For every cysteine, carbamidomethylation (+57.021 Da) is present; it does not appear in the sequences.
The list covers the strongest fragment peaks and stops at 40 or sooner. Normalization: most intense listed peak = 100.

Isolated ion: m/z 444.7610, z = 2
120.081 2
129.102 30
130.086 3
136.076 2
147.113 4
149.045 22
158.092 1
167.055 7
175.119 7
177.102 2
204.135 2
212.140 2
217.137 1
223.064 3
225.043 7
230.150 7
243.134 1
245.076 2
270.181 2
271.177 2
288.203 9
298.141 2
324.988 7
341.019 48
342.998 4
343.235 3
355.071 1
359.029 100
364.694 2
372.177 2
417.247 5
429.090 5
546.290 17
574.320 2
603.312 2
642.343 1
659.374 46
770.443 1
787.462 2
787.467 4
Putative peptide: KTIEELR
Confidence: 0.98
PTMs: none
Monoisotopic mass: 887.5076 Da
Mass error: -0.2 ppm
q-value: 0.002
Residues the ladder does not order: K1-T2
Fragment ions:
120.081 2 unknown
129.102 30 unknown
130.086 3 unknown
136.076 2 unknown
147.113 4 unknown
149.045 22 unknown
158.092 1 y_1-NH3
167.055 7 unknown
175.119 7 y_1
177.102 2 unknown
204.135 2 unknown
212.140 2 b_2-H2O
217.137 1 unknown
223.064 3 unknown
225.043 7 unknown
230.150 7 b_2
243.134 1 unknown
245.076 2 unknown
270.181 2 unknown
271.177 2 y_2-NH3
288.203 9 y_2
298.141 2 unknown
324.988 7 unknown
341.019 48 unknown
342.998 4 unknown
343.235 3 b_3
355.071 1 unknown
359.029 100 unknown
364.694 2 unknown
372.177 2 internal IEE
417.247 5 y_3
429.090 5 unknown
546.290 17 y_4
574.320 2 unknown
603.312 2 unknown
642.343 1 y_5-NH3
659.374 46 y_5
770.443 1 unknown
787.462 2 unknown
787.467 4 unknown

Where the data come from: Species in the dataset: Homo sapiens and Mus musculus. Recorded for this sample: material: testis lysate; treatment: control IgG pull-down. Digestion enzyme: trypsin. Data were collected on Orbitrap Fusion Lumos. The software merged each recognised isotope cluster into one peak at charge 1.